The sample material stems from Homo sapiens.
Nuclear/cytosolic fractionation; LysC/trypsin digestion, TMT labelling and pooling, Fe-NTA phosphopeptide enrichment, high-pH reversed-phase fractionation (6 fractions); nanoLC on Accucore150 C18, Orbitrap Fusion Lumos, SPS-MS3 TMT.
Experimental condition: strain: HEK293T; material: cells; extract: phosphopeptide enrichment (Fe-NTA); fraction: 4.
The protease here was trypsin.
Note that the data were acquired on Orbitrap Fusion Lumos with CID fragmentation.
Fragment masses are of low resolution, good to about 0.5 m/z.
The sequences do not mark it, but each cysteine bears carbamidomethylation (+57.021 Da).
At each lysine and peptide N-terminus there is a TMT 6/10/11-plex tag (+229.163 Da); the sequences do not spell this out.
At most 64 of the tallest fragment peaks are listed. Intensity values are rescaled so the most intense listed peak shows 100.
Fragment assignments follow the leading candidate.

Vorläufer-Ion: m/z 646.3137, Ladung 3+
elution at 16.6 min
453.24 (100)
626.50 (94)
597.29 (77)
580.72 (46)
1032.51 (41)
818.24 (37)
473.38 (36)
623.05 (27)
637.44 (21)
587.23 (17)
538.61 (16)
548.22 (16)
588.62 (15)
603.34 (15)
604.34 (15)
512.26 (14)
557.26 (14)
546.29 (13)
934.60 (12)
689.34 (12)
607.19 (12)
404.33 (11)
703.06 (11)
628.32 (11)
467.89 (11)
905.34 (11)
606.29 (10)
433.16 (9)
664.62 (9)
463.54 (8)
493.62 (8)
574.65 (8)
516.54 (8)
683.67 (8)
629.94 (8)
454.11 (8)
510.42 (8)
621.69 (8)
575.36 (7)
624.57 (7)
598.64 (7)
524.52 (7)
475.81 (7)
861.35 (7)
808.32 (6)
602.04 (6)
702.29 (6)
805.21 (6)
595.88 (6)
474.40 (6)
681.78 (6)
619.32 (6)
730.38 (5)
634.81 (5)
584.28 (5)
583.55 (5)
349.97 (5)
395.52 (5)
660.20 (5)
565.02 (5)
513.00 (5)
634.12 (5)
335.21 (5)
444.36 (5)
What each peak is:
453.24: y6²⁺
467.89: b9-H3PO4²⁺
473.38: y2
474.40: y2 iso1
510.42: y7²⁺
516.54: b10-H3PO4²⁺ or b9²⁺
574.65: y9²⁺
808.32: y5
861.35: b7
905.34: y6
1032.51: b9
Top hit: APAS[Phospho]PGAGNPPGT[Phospho]PK - 99%
Molecular formula: C73[13C]8H133N19[15N]2O29P2; Mass error: -3.6 ppm; Cleavages seen: 6 of 14; Observed mass: 1935.919 Da